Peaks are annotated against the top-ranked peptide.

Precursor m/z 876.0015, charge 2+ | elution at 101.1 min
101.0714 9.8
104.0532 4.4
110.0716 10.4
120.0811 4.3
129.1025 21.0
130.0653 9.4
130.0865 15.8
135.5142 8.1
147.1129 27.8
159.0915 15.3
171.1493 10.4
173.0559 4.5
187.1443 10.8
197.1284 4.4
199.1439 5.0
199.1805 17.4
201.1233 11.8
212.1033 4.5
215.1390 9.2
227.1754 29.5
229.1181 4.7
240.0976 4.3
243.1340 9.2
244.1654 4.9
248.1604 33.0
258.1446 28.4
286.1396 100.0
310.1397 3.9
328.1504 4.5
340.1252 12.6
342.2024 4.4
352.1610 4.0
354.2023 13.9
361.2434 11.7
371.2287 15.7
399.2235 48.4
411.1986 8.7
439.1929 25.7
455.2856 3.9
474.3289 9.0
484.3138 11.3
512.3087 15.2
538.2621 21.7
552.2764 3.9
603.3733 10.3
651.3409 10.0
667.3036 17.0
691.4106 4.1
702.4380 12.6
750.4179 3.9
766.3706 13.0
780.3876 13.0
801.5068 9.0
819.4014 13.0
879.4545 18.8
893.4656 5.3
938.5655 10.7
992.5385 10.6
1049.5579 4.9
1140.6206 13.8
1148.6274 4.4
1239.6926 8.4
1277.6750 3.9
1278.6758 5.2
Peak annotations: y1 (147.1129), y2 (248.1604), y3 (361.2434), y4 (474.3289), y5 (603.3733), y6 (702.4380), y7 (801.5068), y8 (938.5655), y10 (1140.6206), y11 (1239.6926), b2 (173.0559), b3 (286.1396), b4 (399.2235), b5 (512.3087), b10 (1049.5579), b11 (1148.6274), b12 (1277.6750), y1-H2O (129.1025), y1-NH3 (130.0865), a3 (258.1446), a4 (371.2287), a5 (484.3138), int VV-CO (171.1493), int LT-CO (187.1443), int LT-H2O (197.1284), int VV (199.1439), int IL-CO (199.1805), int DI-CO (201.1233), int LT (215.1390), int IL (227.1754), int DI (229.1181), int EL (243.1340), int SDH (340.1252), int DIL (342.2024), int DHV (352.1610), int VSDH (439.1929), int DILL (455.2856), imm(H) (110.0716), b12 isotope (1278.6758)
Best hit: GDILLVSDHVVELLTK
P(correct): 99%
Modified residues: none
Molecular formula: C79H135N19O25
Calculated mass: 1749.9877 Da
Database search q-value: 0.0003
Source protein: Unconventional myosin-Ia (Myo1a, O88329)
Species: Mus musculus
Observed mass: 1749.988 Da
Order taken from the database: G1-D2, S7-D8

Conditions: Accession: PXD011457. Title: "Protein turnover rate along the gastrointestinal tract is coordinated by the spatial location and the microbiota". The sample under study is from Mus musculus. Conditions of this sample: fraction: SAX fraction pH 3. For digestion, trypsin was used. MS/MS fragmentation: HCD.